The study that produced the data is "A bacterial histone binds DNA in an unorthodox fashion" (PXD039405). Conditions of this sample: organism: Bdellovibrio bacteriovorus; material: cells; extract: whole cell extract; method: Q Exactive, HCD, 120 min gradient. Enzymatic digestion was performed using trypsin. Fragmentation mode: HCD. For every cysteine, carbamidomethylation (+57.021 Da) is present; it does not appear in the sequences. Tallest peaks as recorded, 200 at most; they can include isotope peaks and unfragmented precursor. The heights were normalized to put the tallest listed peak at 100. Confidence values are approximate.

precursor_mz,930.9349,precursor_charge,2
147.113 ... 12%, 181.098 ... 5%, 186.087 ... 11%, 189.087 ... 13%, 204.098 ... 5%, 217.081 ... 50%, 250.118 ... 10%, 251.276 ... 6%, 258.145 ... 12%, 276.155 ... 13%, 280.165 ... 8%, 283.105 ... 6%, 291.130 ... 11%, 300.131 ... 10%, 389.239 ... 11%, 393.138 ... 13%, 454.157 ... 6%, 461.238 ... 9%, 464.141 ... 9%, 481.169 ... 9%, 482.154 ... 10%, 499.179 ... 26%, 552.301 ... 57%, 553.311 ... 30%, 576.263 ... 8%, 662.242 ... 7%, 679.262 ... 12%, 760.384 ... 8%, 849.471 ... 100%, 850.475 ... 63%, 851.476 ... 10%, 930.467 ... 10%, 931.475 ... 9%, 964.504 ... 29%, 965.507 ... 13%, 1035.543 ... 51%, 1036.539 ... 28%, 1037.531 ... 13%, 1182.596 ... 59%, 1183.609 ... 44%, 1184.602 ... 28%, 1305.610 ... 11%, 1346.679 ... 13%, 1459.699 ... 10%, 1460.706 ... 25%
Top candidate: SEGQNYFADPTVYIEK (0.99)
Modifications: none; Chemical formula: C84H121N19O29; Intensity explained: 72%; Bonds covered: 10 of 15; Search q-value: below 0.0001; Observed mass: 1859.855 Da; Order taken from the database: S1-E2, G3-Q4, N5-Y6, P10-V12
Fragment ions:
y7 849.471
y7 M+1 850.475
y10 1182.596
y4 552.301
y9 1035.543
b2 217.081
y10 M+1 1183.609
y8 964.504
y9 M+1 1036.539
b5-NH3 499.179
y2 276.155
y8 M+1 965.507
a2 189.087
b6 679.262
y2-H2O 258.145
y1 147.113
y3 389.239
internal-GQ 186.087
y12 1459.699
y7 M+2 851.476
internal-GQN 300.131
internal-PTVY 461.238
b6-NH3 662.242